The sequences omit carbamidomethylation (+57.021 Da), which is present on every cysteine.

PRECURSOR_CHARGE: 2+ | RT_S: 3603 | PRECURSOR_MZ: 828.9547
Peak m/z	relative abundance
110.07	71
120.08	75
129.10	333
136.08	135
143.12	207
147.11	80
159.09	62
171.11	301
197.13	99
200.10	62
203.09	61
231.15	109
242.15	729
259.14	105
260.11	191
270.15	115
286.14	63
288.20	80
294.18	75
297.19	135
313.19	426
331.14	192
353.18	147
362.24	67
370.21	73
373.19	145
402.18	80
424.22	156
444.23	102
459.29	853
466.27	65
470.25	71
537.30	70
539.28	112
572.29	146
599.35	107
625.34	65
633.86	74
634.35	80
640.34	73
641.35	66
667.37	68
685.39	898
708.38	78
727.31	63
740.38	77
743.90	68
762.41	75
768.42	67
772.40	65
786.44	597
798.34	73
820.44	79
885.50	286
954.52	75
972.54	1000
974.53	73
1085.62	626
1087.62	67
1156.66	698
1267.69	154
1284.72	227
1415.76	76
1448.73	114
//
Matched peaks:
129.10 → y(1)-H2O
143.12 → a(2)
147.11 → y(1)
171.11 → b(2)
200.10 → internal QA
203.09 → internal AM
242.15 → b(3)
260.11 → internal MQ
313.19 → internal QAL
331.14 → internal AMQ
362.24 → y(3)
373.19 → b(4)
402.18 → internal AMQA
444.23 → internal LAMQ
459.29 → y(4)
539.28 → internal PEPSK
572.29 → b(6)
633.86 → y(12)-H2O²⁺
634.35 → y(12)-NH3²⁺
685.39 → y(6)
708.38 → y(13)²⁺
743.90 → y(14)²⁺
768.42 → y(7)-H2O
772.40 → b(8)
786.44 → y(7)
820.44 → p-NH3²⁺
885.50 → y(8)
954.52 → b(10)-H2O
972.54 → y(9)
1085.62 → y(10)
1156.66 → y(11)
1267.69 → y(12)-NH3
1284.72 → y(12)
1415.76 → y(13)
Peptide call: GLAMQALSVTPEPSKK (very high, 99%)
Modifications: none | Chemical formula: C72H125N19O23S | Theoretical neutral mass: 1655.8916 Da | Mass error: +1.9 ppm | Bond coverage: 12 of 15 | Species: Homo sapiens | Order taken from the database: G1-L2, P11-E12, S14-K15

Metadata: Species sampled: Homo sapiens. How were the ions fragmented? By HCD.